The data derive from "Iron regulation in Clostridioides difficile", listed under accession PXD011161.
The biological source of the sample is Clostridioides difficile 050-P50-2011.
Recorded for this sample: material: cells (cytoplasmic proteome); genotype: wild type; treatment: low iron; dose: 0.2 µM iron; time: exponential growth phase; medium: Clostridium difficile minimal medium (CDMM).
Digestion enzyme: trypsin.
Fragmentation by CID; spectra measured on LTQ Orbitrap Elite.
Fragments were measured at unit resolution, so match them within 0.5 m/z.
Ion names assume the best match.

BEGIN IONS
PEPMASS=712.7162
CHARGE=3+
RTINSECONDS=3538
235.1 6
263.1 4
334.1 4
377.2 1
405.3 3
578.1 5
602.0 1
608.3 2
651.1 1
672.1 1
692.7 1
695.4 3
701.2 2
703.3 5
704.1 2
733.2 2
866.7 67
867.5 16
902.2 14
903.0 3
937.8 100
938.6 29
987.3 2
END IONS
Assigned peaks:
* 866.7 = y16^2
* 578.1 = y16^3
* 902.2 = y17^2
* 937.8 = y18^2
* 263.1 = b2
* 334.1 = b3
* 405.3 = b4
* 703.3 = b14^2
* 695.4 = y12-H2O^2
* 235.1 = a2
Proposed sequence: YVAAPAVGQLTFDATDKQIK
Confidence: strong, 90%
Modifications: none; Formula: C97H154N24O30; Monoisotopic mass: 2135.1263 Da; Bonds covered: 4 of 19; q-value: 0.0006; Measured neutral mass: 2135.127 Da; Residues whose order the peaks leave open: Y1-V2, P5-A14, T15-K20